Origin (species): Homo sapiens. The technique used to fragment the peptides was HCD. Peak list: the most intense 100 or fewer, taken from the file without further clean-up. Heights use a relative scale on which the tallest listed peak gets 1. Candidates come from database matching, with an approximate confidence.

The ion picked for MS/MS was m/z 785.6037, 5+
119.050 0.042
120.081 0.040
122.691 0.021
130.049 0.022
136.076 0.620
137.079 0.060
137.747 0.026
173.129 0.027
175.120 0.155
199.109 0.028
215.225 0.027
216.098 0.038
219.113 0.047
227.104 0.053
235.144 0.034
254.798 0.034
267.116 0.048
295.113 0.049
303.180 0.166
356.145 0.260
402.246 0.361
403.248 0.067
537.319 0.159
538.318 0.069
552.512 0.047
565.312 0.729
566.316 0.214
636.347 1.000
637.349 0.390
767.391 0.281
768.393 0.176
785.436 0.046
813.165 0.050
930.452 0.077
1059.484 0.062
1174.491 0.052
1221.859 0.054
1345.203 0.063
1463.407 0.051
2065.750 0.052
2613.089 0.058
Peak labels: [(175.120, "y1+ +R"), (303.180, "y2+ +Q"), (402.246, "y3+ +V"), (565.312, "y4+ +Y"), (636.347, "y5+ +A"), (767.391, "y6+ +M"), (930.452, "y7+ +Y"), (1059.484, "y8+ +E"), (199.109, "int PE-CO"), (227.104, "int PE"), (267.116, "int YM-CO"), (295.113, "int YM"), (356.145, "int PEE"), (136.076, "Imm-Y"), (137.079, "Imm-Y isotope"), (403.248, "y3+ isotope"), (566.316, "y4+ isotope"), (637.349, "y5+ isotope"), (768.393, "y6+ isotope")]
Leading candidate: C[Carbamidomethyl]PHPLLRPPPSAAPQAILC[Carbamidomethyl]HPSLQPEEYMAYVQR, probability 60%
Neutral mass: 3922.982 Da